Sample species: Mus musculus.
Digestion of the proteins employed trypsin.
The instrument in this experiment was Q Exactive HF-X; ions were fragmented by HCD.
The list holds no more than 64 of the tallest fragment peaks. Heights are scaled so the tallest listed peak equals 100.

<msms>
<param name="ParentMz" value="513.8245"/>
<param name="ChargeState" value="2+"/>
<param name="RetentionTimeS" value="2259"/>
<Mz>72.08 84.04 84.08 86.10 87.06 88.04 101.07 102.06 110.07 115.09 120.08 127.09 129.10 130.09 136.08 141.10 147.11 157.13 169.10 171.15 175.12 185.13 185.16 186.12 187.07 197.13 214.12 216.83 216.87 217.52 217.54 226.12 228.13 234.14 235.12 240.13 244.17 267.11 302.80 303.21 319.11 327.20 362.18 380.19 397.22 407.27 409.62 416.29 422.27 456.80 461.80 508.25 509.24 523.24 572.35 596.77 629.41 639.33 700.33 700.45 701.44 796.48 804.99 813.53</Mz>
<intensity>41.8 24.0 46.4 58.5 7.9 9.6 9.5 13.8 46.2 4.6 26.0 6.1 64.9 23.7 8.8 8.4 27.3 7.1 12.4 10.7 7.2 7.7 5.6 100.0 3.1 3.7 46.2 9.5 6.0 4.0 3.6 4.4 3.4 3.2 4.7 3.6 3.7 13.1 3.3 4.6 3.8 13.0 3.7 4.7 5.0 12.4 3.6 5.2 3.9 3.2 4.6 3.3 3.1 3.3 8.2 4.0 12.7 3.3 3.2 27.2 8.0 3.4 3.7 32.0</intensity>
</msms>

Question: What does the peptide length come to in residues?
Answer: Peptide length = 9 residues.

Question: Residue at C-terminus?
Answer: It is lysine (K).

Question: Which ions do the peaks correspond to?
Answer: a2 (186.12) | y1-H2O (129.10) | immonium L/I (86.10) | immonium K-NH3 (84.08) | b2 (214.12) | immonium V (72.08) | y7 (813.53) | y1 (147.11) | y6 (700.45) | y1-NH3 (130.09) | b3 (327.20) | y5 (629.41) | y7^2+ (407.27) | a1 (87.06) | internal LA (185.13) | internal LA-CO (157.13) | y3 (416.29) | y2 (303.21) | y8^2+ (456.80)

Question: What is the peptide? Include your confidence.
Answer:
#1 NVLANVIRK [very high]

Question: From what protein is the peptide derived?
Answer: 2-oxoglutarate dehydrogenase complex component E1 (Ogdh, Q60597), residues 316 to 324 (not unique: other genes encoding it, 1).